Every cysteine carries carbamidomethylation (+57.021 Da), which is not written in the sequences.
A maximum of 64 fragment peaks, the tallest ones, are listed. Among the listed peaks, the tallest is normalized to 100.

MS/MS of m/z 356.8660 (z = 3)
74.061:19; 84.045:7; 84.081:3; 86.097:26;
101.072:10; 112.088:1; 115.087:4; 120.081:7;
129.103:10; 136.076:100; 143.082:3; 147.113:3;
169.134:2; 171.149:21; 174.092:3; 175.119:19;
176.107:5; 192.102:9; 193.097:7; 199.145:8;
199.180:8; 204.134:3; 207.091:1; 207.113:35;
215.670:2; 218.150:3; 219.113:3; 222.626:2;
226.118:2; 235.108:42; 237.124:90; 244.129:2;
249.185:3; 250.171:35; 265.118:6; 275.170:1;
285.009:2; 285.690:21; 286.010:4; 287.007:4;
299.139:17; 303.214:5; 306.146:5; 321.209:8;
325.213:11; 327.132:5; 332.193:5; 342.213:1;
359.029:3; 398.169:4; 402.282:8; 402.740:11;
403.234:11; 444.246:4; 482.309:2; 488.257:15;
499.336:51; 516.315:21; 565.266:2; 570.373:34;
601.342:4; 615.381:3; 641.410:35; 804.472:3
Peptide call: TYYAAPVKR
Conf.: 99%
Modifications: none; Molecular formula: C50H77N13O13; Explained intensity: 70%; Source protein: Oligoribonuclease (orn, Q0RPW6); Location: 159-167; Protein's organism: Frankia alni; Measured neutral mass: 1067.576 Da
Interpreted peaks:
- immonium Y, 136.076
- a2, 237.124
- y4, 499.336
- internal-YA, 235.108
- internal-YA-CO, 207.113
- y4(2+), 250.171
- y6, 641.410
- y5, 570.373
- y5(2+), 285.690
- a1, 74.061
- y1, 175.119
- internal-YY-CO, 299.139
- y7(2+), 402.740
- y3, 402.282
- y6(2+), 321.209
- b2, 265.118
- internal-YY, 327.132
- y2, 303.214
- internal-YAA, 306.146
- internal-AA-CO, 115.087
- internal-YYA, 398.169
- immonium K-NH3, 84.081
- internal-AA, 143.082
- y7, 804.472
- y4-NH3, 482.309
- immonium R-NH3, 112.088

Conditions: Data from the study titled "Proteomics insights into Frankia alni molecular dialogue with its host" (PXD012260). This sample is of Frankia alni ACN14a origin. Recorded for this sample: strain: ACN14a. Proteins were subjected to digestion with trypsin. MS/MS acquired on Q Exactive.